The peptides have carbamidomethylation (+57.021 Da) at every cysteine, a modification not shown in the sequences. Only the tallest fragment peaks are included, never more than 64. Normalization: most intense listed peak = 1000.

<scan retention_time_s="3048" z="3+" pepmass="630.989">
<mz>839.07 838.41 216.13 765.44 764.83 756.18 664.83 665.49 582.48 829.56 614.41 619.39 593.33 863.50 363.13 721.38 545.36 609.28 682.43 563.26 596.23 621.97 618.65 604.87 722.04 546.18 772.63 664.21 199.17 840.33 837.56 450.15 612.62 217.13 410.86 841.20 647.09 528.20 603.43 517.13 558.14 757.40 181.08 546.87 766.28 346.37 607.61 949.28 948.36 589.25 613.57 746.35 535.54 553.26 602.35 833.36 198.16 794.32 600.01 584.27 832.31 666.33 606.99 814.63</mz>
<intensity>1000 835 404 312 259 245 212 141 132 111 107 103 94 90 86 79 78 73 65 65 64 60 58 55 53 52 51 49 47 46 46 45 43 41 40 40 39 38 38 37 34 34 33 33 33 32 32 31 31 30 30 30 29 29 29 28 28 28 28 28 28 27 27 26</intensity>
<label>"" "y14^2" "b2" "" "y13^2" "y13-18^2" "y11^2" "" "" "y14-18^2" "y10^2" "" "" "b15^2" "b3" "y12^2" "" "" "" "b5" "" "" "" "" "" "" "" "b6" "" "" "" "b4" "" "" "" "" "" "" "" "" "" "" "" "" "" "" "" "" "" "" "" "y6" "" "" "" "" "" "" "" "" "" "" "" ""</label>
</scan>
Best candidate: SQFSLTNGM[Oxidation]YPHK[Label:13C(6)]LVF (prob. 80%); SQFSLTNGMYP[Oxidation]HK[Label:13C(6)]LVF (prob. 15%)
The peaks do not settle the modification site.
Source protein: Large ribosomal subunit protein eL6 (Rpl6, P47911)
Taxon: Mus musculus
Measured neutral mass: 1889.945 Da

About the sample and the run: Sampled organism(s): Mus musculus. Sample details: treatment: pulsed SILAC heavy lysine diet. Cleavage enzyme: trypsin. Which fragmentation method? CID. MS2 resolution: low (0.5 m/z tolerance).